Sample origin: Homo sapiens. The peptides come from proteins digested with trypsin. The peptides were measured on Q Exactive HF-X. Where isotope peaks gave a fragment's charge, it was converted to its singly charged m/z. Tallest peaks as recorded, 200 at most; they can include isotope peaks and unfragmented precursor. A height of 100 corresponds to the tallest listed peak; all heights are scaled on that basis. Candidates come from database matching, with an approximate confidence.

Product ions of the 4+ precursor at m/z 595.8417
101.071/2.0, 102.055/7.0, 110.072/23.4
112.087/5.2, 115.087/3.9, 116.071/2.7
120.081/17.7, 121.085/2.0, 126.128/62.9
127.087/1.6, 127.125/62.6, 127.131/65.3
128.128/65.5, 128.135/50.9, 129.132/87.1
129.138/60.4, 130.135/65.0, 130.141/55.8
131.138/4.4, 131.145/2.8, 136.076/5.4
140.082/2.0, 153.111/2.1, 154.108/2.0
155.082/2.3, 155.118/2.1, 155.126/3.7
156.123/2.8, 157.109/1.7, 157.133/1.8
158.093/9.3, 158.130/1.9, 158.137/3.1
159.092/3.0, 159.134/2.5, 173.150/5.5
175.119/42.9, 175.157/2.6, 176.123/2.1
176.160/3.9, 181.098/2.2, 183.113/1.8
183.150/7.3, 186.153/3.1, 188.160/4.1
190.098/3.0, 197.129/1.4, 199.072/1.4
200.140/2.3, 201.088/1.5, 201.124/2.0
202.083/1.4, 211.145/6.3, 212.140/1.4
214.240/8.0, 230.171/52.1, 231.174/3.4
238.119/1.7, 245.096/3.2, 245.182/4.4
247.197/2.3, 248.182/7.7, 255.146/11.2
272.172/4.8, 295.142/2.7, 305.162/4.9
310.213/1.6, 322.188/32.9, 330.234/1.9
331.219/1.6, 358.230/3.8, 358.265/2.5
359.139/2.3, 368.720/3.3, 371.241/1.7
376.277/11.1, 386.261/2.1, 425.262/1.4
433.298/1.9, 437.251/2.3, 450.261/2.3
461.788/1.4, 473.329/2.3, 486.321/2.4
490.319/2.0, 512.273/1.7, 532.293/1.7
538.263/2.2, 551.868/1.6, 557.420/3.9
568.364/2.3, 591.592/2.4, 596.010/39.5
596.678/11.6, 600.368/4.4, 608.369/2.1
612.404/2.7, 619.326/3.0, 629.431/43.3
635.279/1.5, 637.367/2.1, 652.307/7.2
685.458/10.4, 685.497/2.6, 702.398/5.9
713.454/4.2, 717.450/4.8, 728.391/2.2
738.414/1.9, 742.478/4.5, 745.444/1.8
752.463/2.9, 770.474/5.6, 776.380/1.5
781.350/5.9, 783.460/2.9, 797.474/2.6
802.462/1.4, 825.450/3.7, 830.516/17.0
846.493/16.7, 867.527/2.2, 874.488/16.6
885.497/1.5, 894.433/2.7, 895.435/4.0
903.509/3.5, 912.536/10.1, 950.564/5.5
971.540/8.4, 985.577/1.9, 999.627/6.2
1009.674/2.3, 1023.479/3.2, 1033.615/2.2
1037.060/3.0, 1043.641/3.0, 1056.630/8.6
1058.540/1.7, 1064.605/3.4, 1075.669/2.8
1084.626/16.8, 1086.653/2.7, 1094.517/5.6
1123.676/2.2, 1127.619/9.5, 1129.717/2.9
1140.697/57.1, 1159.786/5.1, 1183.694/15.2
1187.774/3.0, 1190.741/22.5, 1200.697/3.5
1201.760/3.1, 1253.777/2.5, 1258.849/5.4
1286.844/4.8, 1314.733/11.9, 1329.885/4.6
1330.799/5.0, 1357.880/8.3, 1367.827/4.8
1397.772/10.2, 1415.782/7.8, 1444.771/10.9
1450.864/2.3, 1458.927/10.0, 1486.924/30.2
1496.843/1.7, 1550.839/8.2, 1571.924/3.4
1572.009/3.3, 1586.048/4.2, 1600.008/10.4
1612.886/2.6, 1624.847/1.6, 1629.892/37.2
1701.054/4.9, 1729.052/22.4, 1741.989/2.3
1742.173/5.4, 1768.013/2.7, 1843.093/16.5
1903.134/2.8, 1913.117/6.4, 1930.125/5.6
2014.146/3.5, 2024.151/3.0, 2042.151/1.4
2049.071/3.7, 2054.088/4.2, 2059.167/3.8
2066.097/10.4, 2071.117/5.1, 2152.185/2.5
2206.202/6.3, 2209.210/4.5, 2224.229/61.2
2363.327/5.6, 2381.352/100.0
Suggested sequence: [+229.1629]-QK[+229.1629]DK[+229.1629]VAELENSEFR (confidence 0.99)
Monoisotopic mass: 2379.3367 Da
Error: +0.4 ppm
Backbone bonds with an ion: 12 of 13
From protein: Lymphocyte function-associated antigen 3 (CD58, P19256)
Protein's organism: Homo sapiens
Neutral mass: 2379.338 Da
Order not fixed by the main ion series: K2-D3
Fragment annotation:
* 129.132 = tag reporter
* 128.128 = tag reporter
* 127.131 = tag reporter
* 130.135 = tag reporter
* 126.128 = tag reporter
* 127.125 = tag reporter
* 129.138 = tag reporter
* 130.141 = tag reporter
* 230.171 = whole tag
* 128.135 = tag reporter
* 175.119 = y1
* 322.188 = y2
* 1486.924 = b7
* 1729.052 = b9
* 120.081 = imm F
* 830.516 = b3
* 1843.093 = b10
* 1600.008 = b8
* 1458.927 = a7
* 158.093 = y1-NH3
* 1357.880 = b6
* 1550.839 = y11
* 652.307 = y5
* 102.055 = imm E
* 781.350 = y6
* 1094.517 = y9
* 1930.125 = b11
* 1258.849 = a5
* 112.087 = imm R-NH3
* 1159.786 = a4
* 1701.054 = a9
* 305.162 = y2-NH3
* 1286.844 = b5
* 1329.885 = a6
* 131.138 = tag reporter
* 2059.167 = b12
* 358.230 = b1
* 231.174 = whole tag M+1
* 1572.009 = a8
* 1023.479 = y8
* 1187.774 = b4
* 131.145 = tag reporter
* 894.433 = y7
* 591.592 = precursor-NH3++++
* 538.263 = y4
* 176.123 = y1 M+1
* 121.085 = imm F M+1
* 101.071 = imm Q
* 330.234 = a1
* 157.109 = y1-H2O
* 635.279 = y5-NH3
* 2042.151 = b12-NH3